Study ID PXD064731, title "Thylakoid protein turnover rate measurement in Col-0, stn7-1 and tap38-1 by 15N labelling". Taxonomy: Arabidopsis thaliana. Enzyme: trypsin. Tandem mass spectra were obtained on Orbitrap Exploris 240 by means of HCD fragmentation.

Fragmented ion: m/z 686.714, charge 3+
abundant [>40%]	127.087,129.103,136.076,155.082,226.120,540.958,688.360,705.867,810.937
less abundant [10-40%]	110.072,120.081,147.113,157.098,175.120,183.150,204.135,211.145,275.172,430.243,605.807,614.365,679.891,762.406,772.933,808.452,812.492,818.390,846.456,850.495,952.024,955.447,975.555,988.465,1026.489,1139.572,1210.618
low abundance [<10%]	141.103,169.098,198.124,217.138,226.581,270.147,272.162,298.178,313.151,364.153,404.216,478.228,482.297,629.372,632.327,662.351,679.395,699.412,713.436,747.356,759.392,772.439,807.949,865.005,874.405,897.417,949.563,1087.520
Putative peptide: GVSSLAWTGHLVHVAIPASR
Chance of being right: 99%
Lower-ranked matches: nothing close
Mods: none
Matched intensity: 20%
Observed mass: 2057.120 Da
Termini: one end was not made by the enzyme
Order not shown by the fragments: G1-V2, S3-L5, T8-L11, A15-I16, P17-S19
What each peak is: a(2) = 129.103, b(3)-H2O = 226.120, immonium H = 110.072, y(4) = 430.243, y(8) = 850.495, y(1) = 175.120, y(6) = 614.365, b(2) = 157.098, y(13) 2+ isotope = 679.891, y(7) = 713.436, y(9) = 949.563, y(15) 2+ = 807.949, y(13) 2+ = 679.395, y(14) 2+ = 772.439, b(4)-H2O = 313.151